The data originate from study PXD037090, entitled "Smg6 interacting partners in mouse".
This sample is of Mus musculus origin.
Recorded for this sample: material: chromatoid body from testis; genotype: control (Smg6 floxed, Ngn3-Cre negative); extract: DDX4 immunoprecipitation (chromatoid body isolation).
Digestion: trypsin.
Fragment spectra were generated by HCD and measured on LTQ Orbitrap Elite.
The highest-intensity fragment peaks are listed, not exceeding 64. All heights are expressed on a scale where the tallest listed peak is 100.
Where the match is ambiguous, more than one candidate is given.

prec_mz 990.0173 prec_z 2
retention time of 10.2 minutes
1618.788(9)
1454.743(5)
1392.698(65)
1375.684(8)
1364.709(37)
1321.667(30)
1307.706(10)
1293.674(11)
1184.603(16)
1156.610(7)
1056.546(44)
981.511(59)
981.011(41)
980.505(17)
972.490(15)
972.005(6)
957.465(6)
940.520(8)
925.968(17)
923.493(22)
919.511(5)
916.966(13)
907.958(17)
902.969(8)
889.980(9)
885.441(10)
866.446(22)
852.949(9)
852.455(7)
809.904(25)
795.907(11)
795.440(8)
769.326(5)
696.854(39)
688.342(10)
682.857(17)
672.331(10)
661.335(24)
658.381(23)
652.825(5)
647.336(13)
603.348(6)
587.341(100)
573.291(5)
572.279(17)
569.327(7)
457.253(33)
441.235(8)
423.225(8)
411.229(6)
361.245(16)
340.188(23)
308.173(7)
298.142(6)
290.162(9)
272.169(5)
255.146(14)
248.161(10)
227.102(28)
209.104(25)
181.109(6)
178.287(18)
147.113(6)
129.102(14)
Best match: NSQKVDRLDGAHAPELTK - fairly confident
Theoretical neutral mass: 1978.0232 Da
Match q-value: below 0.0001
Order not fixed by the main ion series: N1-D6, R7-D9, G10-A11, P14-E15
Matched peaks:
129.10 y1-H2O
147.11 y1
181.11 internal AH-CO
209.10 internal AH
227.10 internal PE
248.16 y2
298.14 internal APE
340.19 internal PEL
361.25 y3
441.24 internal PELT
569.33 y5-H2O
587.34 y5
652.83 b12-NH3++
658.38 y6
661.34 b12++
672.33 b6
688.34 b13-NH3++
696.85 b13++
795.44 y7
809.90 b15++
866.45 b16++
907.96 b17-H2O++
916.97 b17++
923.49 y9
981.01 precursor-H2O++
981.51 precursor-NH3++
1056.55 b9
1156.61 a11
1184.60 b11
1293.67 a12
1307.71 y12
1321.67 b12
1364.71 a13
1375.68 b13-NH3
1392.70 b13
1618.79 b15